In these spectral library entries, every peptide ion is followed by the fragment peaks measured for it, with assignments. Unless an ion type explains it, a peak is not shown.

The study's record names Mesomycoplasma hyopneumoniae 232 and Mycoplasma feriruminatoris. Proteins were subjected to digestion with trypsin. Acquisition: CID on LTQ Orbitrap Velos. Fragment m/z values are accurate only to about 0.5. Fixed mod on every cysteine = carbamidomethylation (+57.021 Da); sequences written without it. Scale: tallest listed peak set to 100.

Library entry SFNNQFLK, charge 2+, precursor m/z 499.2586
147.04	4	y1
207.02	51	a2
235.04	21	b2
260.11	5	y2
382.17	9	y6 2+
407.22	12	y3
408.30	2	y3 M+1
455.59	12	y7 2+
463.16	5	b4
535.30	7	y4
536.44	2	y4 M+1
574.18	3	b5-NH3
591.20	4	b5
649.32	30	y5
650.34	8	y5 M+1
720.36	3	b6-H2O
721.31	4	b6-NH3
738.34	3	b6
746.36	11	y6-NH3
747.33	4	y6-NH3 M+1
763.38	100	y6
764.37	31	y6 M+1
833.40	5	b7-H2O
834.33	13	b7-NH3
835.37	7	b7-NH3 M+1
851.42	9	b7
852.41	3	b7 M+1
Posterior probability: 99%

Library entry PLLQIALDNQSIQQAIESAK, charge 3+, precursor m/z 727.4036
305.17	11	y3
416.14	11	y4-H2O
434.19	23	y4
452.29	15	b4
537.68	6	y10 2+
547.34	21	y5
553.95	23	b10 2+
565.45	23	b5
588.58	44	b11-H2O 2+
592.85	8	y11-H2O 2+
597.50	24	b11 2+
602.28	6	y11 2+
618.30	31	y6
636.38	39	b6
637.48	10	b6 M+1
659.10	5	y12 2+
729.47	5	y7-NH3
746.46	27	y7
747.44	12	y7 M+1
749.47	31	b7
750.50	16	b7 M+1
773.10	16	y14 2+ or b14-H2O 2+
782.27	18	b14 2+
817.74	74	b15 2+
857.48	13	y8-NH3
864.54	22	b8
865.63	14	b8 M+1
874.46	100	y8
875.49	31	y8 M+1
978.70	6	b9
982.22	6	b18 2+
987.59	17	y9
988.60	12	y9 M+1
1074.69	18	y10
1075.72	13	y10 M+1
1106.68	7	b10
1193.67	7	b11
1306.90	5	b12
Posterior probability: 98%